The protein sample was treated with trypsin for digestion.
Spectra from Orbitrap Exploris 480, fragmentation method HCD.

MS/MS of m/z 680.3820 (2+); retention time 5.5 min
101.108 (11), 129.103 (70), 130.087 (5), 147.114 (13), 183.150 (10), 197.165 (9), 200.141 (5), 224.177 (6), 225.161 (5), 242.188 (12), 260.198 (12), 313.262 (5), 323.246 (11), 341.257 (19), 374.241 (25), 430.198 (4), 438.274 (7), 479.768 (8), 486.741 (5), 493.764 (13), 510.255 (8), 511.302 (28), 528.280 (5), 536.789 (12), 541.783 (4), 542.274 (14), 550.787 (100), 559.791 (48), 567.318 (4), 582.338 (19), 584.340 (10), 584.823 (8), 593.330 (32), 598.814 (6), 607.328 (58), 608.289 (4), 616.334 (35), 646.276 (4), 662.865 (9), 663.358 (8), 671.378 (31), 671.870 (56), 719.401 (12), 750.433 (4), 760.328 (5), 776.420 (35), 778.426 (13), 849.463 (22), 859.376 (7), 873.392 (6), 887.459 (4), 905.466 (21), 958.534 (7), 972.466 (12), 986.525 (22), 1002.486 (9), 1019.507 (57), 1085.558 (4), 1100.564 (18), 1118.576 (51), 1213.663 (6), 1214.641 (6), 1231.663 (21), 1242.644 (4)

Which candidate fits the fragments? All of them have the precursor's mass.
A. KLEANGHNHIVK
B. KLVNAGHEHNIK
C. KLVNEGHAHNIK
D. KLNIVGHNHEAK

C, peptide KLVNEGHAHNIK. Matches (b and y ions) = 8 for A, 20 for B, 24 for C and 8 for D.

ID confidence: firm, 99%
Marked peaks: 550.787 -> b10^2; 129.103 -> y1-18; 607.328 -> b11^2; 1019.507 -> y9; 671.870 -> parent-17^2; 1118.576 -> y10; 559.791 -> y10^2; 616.334 -> y11^2; 776.420 -> y7; 671.378 -> parent-18^2; 511.302 -> y4; 374.241 -> y3; 986.525 -> b9; 849.463 -> b8; 1231.663 -> y11; 905.466 -> y8; 582.338 -> y5; 341.257 -> b3; 1100.564 -> b10; 542.274 -> b10-17^2; 493.764 -> b9^2; 778.426 -> b7; 147.114 -> y1; 242.188 -> b2; 260.198 -> y2; 719.401 -> y6; 323.246 -> b3-18; 101.108 -> a1; 584.340 -> b5; 1002.486 -> y9-17; 510.255 -> y9^2; 958.534 -> a9; 438.274 -> b4-17; 1214.641 -> y11-17; 224.177 -> b2-18; 598.814 -> b11-17^2; 313.262 -> a3; 225.161 -> b2-17; 130.087 -> y1-17; 750.433 -> a7; 567.318 -> b5-17; 541.783 -> b10-18^2; 887.459 -> y8-18